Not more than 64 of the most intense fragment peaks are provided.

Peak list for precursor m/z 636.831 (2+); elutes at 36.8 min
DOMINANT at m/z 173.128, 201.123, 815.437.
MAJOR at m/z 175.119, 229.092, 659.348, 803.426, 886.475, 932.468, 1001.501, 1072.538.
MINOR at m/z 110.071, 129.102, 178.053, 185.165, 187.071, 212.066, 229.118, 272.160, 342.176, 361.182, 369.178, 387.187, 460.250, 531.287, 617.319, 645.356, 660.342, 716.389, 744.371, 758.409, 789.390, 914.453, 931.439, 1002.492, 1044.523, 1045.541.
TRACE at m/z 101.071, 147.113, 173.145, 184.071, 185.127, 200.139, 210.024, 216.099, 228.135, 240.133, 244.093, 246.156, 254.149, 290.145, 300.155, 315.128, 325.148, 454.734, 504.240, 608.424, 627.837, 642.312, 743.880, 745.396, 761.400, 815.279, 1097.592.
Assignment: SLADAGVQAVADR
Assignment confidence: 0.99
Theoretical neutral mass: 1271.6470 Da | Share of listed intensity explained: 63% | Cleavages seen: 11 of 12 | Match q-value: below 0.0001 | Protein match: TetR family transcriptional regulator (RAM_18050, A0A9R0NWS8) | Position in protein: 181-193 | Observed mass: 1271.647 Da
Assigned peaks:
imm Q: 101.071
a2: 173.128
y1: 175.119
int LA: 185.127
int AD: 187.071
int VQ-CO: 200.139
b2: 201.123
int VQ: 228.135
int DAG: 244.093
b3-H2O: 254.149
b3: 272.160
y2: 290.145
int LAD: 300.155
int ADAG: 315.128
y3: 361.182
b4-H2O: 369.178
b4: 387.187
y4: 460.250
y5: 531.287
y6: 659.348
y7: 758.409
y8: 815.437
y9: 886.475
y10: 1001.501
y11: 1072.538
Probably co-isolated: NNLESAEEIVR (2+, m/z 637.32): b2 229.092, b3 342.176, y5 645.356, y6 716.389, y7 803.426, y8 932.468

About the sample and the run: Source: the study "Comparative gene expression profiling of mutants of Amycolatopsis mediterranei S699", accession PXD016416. Taxonomy: Amycolatopsis mediterranei S699. Sample conditions: material: cells. The digesting enzyme was trypsin. Spectrometer: Q Exactive.